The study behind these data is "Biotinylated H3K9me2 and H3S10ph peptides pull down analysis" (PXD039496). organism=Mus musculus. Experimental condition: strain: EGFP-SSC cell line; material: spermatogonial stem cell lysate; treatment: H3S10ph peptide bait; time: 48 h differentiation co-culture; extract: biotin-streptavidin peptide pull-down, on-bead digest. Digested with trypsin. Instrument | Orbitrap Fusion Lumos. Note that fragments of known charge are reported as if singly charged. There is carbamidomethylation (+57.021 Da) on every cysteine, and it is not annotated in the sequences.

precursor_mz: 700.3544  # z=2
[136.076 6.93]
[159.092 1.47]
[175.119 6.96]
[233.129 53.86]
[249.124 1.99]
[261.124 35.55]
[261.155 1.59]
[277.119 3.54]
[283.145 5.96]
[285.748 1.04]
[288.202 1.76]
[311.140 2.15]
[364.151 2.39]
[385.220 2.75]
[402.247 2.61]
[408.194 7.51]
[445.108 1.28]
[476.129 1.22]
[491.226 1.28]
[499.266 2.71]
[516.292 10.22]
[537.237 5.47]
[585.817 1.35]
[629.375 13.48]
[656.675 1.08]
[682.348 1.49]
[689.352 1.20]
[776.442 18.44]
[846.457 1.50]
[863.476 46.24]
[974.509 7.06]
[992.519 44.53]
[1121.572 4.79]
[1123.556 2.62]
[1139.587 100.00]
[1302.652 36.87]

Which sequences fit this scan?
PYFESFINNLR, very strong, 99%

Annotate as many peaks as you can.
136.076 = immonium Y; 175.119 = y1; 233.129 = a2; 249.124 = internal FE-CO; 261.124 = b2; 277.119 = internal FE; 283.145 = internal YF-CO; 288.202 = y2; 311.140 = internal YF; 364.151 = internal FES; 385.220 = y3-NH3; 402.247 = y3; 408.194 = b3; 499.266 = y4-NH3; 516.292 = y4; 537.237 = b4; 629.375 = y5; 776.442 = y6; 846.457 = y7-NH3; 863.476 = y7; 974.509 = y8-H2O; 992.519 = y8; 1121.572 = y9-H2O; 1139.587 = y9; 1302.652 = y10

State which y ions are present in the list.
y1, y2, y3, y4, y5, y6, y7, y8, y9 and y10.

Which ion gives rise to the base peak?
That peak, m/z 1139.587, is y9: the last 9 residues (FESFINNLR), charge 1+.

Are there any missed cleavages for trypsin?
No, none.